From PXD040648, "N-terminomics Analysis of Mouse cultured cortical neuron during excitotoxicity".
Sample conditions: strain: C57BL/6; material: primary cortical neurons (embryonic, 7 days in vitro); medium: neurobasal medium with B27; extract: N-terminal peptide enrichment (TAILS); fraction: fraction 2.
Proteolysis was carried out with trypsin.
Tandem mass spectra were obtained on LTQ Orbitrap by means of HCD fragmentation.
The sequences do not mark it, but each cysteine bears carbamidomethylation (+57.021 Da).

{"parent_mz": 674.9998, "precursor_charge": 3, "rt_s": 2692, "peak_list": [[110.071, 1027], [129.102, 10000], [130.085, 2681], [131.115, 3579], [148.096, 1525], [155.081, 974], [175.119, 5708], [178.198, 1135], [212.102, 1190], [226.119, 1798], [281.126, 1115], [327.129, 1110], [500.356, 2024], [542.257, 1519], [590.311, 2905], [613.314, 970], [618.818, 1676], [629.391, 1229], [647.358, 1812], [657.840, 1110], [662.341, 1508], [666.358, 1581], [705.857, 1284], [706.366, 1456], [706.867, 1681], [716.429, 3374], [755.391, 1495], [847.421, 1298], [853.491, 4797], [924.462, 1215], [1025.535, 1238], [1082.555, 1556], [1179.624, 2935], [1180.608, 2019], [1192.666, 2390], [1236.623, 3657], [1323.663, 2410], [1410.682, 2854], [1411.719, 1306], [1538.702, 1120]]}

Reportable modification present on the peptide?
Yes. Modification entry: dimethylation on the N-terminus.

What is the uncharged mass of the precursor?
2021.978 Da, where the mass equals 3 times (m/z − 1.00728).

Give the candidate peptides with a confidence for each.
(me2)-QSSGPGASSGPGGDHSELIVR (0.90)

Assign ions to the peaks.
110.071 = immonium H, 129.102 = a1, 155.081 = int. GP, 175.119 = y1, 212.102 = int. GPG, 226.119 = b2-H2O, 327.129 = int. PGGD, 500.356 = y4, 542.257 = b6, 590.311 = y11++, 618.818 = y12++, 629.391 = y5, 662.341 = y13++, 705.857 = y14++, 716.429 = y6, 853.491 = y7, 1025.535 = y9, 1082.555 = y10, 1179.624 = y11, 1236.623 = y12, 1323.663 = y13, 1410.682 = y14

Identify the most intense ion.
mz=129.102; ion=a1; description=the first residue (Q), charge 1+, minus CO

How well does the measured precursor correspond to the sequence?
Calculated m/z 674.9995 implies an error of +0.5 ppm.

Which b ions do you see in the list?
b6.

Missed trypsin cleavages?
Zero missed sites.